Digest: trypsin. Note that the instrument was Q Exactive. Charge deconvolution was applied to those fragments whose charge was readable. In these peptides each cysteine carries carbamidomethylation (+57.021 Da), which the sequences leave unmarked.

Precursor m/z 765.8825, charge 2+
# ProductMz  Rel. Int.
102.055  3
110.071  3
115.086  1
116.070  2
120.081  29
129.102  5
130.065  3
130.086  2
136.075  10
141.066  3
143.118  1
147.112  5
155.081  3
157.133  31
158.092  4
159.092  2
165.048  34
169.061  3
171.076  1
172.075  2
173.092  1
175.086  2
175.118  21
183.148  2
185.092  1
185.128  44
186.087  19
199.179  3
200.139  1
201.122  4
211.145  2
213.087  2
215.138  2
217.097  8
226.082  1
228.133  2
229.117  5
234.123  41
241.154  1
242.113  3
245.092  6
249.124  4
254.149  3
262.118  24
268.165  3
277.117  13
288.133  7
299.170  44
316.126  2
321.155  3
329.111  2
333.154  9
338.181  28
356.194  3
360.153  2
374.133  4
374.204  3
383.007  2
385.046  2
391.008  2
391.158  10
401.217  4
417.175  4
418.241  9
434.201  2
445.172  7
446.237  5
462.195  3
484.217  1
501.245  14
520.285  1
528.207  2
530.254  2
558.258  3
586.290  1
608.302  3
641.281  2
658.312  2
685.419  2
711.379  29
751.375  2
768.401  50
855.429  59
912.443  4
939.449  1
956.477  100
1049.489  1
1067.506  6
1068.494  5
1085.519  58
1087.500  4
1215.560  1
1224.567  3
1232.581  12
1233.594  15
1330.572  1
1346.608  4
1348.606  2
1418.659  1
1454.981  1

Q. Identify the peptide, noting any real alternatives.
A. IANFETSGPLYYR
Conf.: 99%

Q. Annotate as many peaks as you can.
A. 102.055 immonium E, 120.081 immonium F, 136.075 immonium Y, 155.081 internal GP, 157.133 a2, 158.092 y1-17, 175.118 y1, 183.148 internal PL-28, 185.128 b2, 186.087 internal AN, 211.145 internal PL, 234.123 internal NF-28, 242.113 internal SGP, 249.124 internal FE-28, 262.118 internal NF, 268.165 internal GPL, 277.117 internal FE, 299.170 b3, 321.155 y2-17, 333.154 internal ANF, 338.181 y2, 374.204 internal PLY, 391.158 internal NFE, 418.241 a4, 446.237 b4, 462.195 internal ANFE, 484.217 y3-17, 501.245 y3, 558.258 b5-17, 658.312 b6-18, 711.379 y5, 751.375 y6-17, 768.401 y6, 855.429 y7, 939.449 y8-17, 956.477 y8, 1067.506 y9-18, 1068.494 y9-17, 1085.519 y9, 1215.560 y10-17, 1232.581 y10, 1233.594 y10 isotope

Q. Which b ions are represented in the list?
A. b2, b3 and b4.

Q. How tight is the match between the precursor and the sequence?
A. Theoretical m/z 765.8830; mass error -0.7 ppm.

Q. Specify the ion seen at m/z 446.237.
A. The m/z 446.237 peak is b4, meaning the first 4 residues (IANF), charge 1+.

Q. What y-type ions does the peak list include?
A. y1, y2, y3, y5, y6, y7, y8, y9 and y10.